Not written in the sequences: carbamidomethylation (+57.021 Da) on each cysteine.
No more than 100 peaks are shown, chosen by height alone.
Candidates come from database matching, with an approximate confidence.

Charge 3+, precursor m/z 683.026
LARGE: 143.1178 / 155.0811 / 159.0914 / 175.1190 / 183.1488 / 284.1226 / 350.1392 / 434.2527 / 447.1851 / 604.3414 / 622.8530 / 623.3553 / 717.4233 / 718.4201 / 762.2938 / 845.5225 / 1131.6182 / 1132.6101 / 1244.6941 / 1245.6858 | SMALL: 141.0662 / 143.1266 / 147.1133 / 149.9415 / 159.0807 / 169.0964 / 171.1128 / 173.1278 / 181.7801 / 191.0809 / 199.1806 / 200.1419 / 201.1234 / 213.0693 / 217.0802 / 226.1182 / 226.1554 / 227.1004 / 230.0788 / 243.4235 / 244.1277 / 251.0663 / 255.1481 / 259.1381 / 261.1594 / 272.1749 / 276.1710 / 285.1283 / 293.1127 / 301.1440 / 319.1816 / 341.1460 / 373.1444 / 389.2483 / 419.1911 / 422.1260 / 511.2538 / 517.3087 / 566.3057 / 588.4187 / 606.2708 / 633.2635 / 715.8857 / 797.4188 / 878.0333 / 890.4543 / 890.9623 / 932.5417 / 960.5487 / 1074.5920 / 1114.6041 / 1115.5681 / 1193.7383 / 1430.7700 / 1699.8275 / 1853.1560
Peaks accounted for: 175.1190 y1 +R, 276.1710 y2 +T, 389.2483 y3 +L, 517.3087 y4 +Q, 604.3414 y5 +S, 717.4233 y6 +I, 845.5225 y7 +K, 960.5487 y8 +D, 1074.5920 y9 +N, 1131.6182 y10 +G, 566.3057 y10²⁺, 1244.6941 y11 +L, 622.8530 y11²⁺, 1430.7700 y12 +W, 715.8857 y12²⁺, 797.4188 y13²⁺ +Y, 890.4543 y15²⁺ +GE, 171.1128 b2 +GL, 259.1381 y2-NH3, 1114.6041 y10-NH3, 143.1178 a2, 155.0811 internal PG, 173.1278 internal IS-CO, 201.1234 internal IS, 230.0788 internal ND, 244.1277 internal DK, 284.1226 internal PGE, 293.1127 internal EY, 447.1851 internal PGEY, 633.2635 internal PGEYW, 159.0914 Imm-W, 285.1283 internal PGE iso1, 623.3553 y11²⁺ iso1, 718.4201 y6 iso1, 890.9623 y15²⁺ iso1
Ranked matches: {"GLPGEYWLGNDKISQLTR": "secure"}
Modifications: none | Molecular formula: C92H143N25O28 | Monoisotopic mass: 2046.0534 Da | Cleavages seen: 15 of 17 | Measured neutral mass: 2046.056 Da

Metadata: The sample under study is from Homo sapiens. Recorded for this sample: material: colon mucosa biopsy; clinical group: rheumatoid arthritis, gastrointestinal healthy; method: label-free LC-MS/MS, Q Exactive Plus, positive DDA. The peptide ions were fragmented by HCD.